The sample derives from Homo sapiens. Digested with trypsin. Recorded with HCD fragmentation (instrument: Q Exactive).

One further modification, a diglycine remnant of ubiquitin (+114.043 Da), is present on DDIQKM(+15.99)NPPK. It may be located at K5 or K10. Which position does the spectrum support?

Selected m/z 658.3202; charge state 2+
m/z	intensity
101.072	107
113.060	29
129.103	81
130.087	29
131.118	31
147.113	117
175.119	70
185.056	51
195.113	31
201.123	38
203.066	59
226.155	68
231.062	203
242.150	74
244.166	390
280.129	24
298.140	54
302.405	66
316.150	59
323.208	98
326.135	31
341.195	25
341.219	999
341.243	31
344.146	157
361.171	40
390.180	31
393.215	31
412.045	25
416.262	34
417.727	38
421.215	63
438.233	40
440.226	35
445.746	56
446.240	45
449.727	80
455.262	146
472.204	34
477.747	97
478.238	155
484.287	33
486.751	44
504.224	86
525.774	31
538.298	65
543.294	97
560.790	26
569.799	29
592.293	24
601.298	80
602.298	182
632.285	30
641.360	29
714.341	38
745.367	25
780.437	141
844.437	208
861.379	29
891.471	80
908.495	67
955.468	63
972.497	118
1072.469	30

K5 accounts for y2 at 244.166, y3 at 341.219 and y5 at 602.298, which K10 cannot do. It sits on K5: DDIQK(+114.04)M(+15.99)NPPK.

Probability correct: 99%
Assignments: y1 (147.113) | y2 (244.166) | y3 (341.219) | y4 (455.262) | y5 (602.298) | y6 (844.437) | y7 (972.497) | y7++ (486.751) | y8++ (543.294) | b2 (231.062) | b3 (344.146) | b4 (472.204) | b5 (714.341) | b6 (861.379) | b8 (1072.469) | y1-H2O (129.103) | y1-NH3 (130.087) | y2-H2O (226.155) | y3-H2O (323.208) | y4-NH3 (438.233) | y5-CH4SO (538.298) | y6-CH4SO (780.437) | y7-CH4SO (908.495) | y7-NH3 (955.468) | y7-NH3++ (478.238) | y9-NH3++ (592.293) | b3-H2O (326.135) | a2 (203.066) | a3 (316.150) | int PP (195.113) | int IQ (242.150) | int K(+114.04)M(+15.99) (390.180) | int IQK(+114.04) (484.287) | int K(+114.04)M(+15.99)N (504.224) | int QK(+114.04)M(+15.99)N (632.285) | Q immonium (101.072)